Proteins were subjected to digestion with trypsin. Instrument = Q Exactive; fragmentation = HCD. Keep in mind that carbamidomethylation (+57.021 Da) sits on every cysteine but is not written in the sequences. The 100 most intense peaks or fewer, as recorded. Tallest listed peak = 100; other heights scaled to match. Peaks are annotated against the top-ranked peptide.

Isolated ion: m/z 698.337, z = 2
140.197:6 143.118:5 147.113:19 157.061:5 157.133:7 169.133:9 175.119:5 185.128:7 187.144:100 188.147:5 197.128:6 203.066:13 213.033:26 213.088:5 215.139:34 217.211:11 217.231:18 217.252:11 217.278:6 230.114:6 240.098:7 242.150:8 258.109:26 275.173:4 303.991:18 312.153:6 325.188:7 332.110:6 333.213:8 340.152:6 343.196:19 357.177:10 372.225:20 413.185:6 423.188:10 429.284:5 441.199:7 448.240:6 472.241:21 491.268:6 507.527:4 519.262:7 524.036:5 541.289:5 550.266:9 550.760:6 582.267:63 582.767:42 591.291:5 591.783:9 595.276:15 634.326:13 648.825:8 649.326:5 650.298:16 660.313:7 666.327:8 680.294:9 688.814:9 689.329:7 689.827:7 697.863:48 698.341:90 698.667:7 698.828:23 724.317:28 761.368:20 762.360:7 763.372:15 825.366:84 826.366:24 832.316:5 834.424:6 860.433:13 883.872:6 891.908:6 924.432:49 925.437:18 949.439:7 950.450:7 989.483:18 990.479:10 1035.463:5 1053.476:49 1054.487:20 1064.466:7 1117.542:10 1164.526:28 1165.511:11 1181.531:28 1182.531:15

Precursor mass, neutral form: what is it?
It comes to 1394.659 Da, via (m/z − 1.00728) × 2.

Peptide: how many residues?
12 residues in total.

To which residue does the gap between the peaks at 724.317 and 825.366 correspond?
The gap amounts to 101.049; the matching residue is threonine (T) at residue mass 101.048.

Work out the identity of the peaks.
y_1 = 147.113, a_2 = 187.144, a_2 13C = 188.147, b_2-H2O = 197.128, DS internal = 203.066, b_2 = 215.139, QE-CO internal = 230.114, QE-H2O internal = 240.098, LQ internal = 242.150, QE internal = 258.109, b_3-H2O = 325.188, y_3 = 333.213, b_3 = 343.196, QEV internal = 357.177, y_7 2+ = 413.185, y_4 = 448.240, b_4 = 472.241, y_10-H2O 2+ = 582.267, y_10-H2O 2+ 13C = 582.767, y_5 = 595.276, precursor-H2O 2+ = 689.329, precursor-NH3 2+ = 689.827, precursor 2+ = 698.341, y_6 = 724.317, y_7-CH4SO = 761.368, y_7 = 825.366, y_7 13C = 826.366, y_8-CH4SO = 860.433, y_8 = 924.432, y_8 13C = 925.437, y_9-CH4SO = 989.483, y_9-CH4SO 13C = 990.479, y_9-H2O = 1035.463, y_9 = 1053.476, y_9 13C = 1054.487, y_10-CH4SO = 1117.542, y_10 = 1181.531, y_10 13C = 1182.531

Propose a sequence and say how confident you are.
TLQEVTEM(ox)DSVK - 0.99

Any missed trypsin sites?
There are none.

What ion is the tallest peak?
That's a_2 at m/z 187.144, in other words the first 2 residues (TL), charge 1+, minus CO.

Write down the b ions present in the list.
b2, b3 and b4.

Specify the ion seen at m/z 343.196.
The signal at m/z 343.196 is annotated b_3: the first 3 residues (TLQ), charge 1+.